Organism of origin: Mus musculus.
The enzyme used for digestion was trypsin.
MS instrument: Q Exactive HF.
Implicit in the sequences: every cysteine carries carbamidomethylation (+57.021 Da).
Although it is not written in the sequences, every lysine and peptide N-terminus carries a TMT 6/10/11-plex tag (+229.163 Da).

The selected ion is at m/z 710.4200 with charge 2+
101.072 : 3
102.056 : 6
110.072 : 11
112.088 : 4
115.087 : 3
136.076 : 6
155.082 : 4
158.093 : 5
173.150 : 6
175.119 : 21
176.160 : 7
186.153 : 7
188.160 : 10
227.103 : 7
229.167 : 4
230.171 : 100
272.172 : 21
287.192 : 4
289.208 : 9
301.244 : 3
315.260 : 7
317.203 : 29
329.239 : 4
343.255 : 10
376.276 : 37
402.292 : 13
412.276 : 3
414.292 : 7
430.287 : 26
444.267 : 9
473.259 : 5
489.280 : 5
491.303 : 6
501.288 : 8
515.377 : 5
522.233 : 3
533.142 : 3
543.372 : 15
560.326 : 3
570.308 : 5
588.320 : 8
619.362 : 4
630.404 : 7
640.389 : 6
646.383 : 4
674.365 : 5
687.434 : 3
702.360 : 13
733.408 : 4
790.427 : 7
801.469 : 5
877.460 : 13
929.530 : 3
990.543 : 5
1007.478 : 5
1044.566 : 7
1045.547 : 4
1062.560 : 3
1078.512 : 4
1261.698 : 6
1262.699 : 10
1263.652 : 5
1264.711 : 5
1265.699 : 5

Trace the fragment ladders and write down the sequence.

Given a precursor m/z of 710.4200 and a charge of 2+, the neutral mass equals 1418.825 Da.

y series, C-terminal residue first, counted from water plus a proton (19.018):
y1 376.276: +357.258 = K(+229.16)
y2 491.303: +115.027 = D
y3 619.362: +128.059 = Q
y4 733.408: +114.046 = N
y5 790.427: +57.019 = G
y6 877.460: +87.033 = S
y7 990.543: +113.083 = L/I
Difference between MH+ and the last y ion: 429.29 = a gap that fits L/I + S, or T + V, after taking off the terminal +229.16 (order open)

b series, read from the N-terminus, starting from a proton (1.007):
b1 317.203: +316.196 = S with the terminal +229.16
b2 430.287: +113.084 = L/I
b3 543.372: +113.085 = L/I
b4 630.404: +87.032 = S
b6 801.469: +171.065 = a gap that fits G + N (order open)
b7 929.530: +128.061 = Q
Delta (MH+ - H2O - last b): 472.29 = a gap that fits D + K(+229.16) (order open)

The peptide in the match is SLLSGNQDK, at 1418.813 Da by calculation. The ladders do not distinguish L from I.

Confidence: 99%
Labelled peaks: 376.276 (y1), 491.303 (y2), 619.362 (y3), 733.408 (y4), 790.427 (y5), 877.460 (y6), 990.543 (y7), 317.203 (b1), 430.287 (b2), 543.372 (b3), 630.404 (b4), 801.469 (b6), 929.530 (b7), 412.276 (b2-H2O), 289.208 (a1), 402.292 (a2), 515.377 (a3), 101.072 (imm(Q)), 230.171 (intact tag)
Probable second peptide in the scan: LAPEYEAAATR (2+, m/z 710.89): 175.119 (y1), 414.292 (b2), 489.280 (y5), 640.389 (b4), 1007.478 (y9), 1078.512 (y10)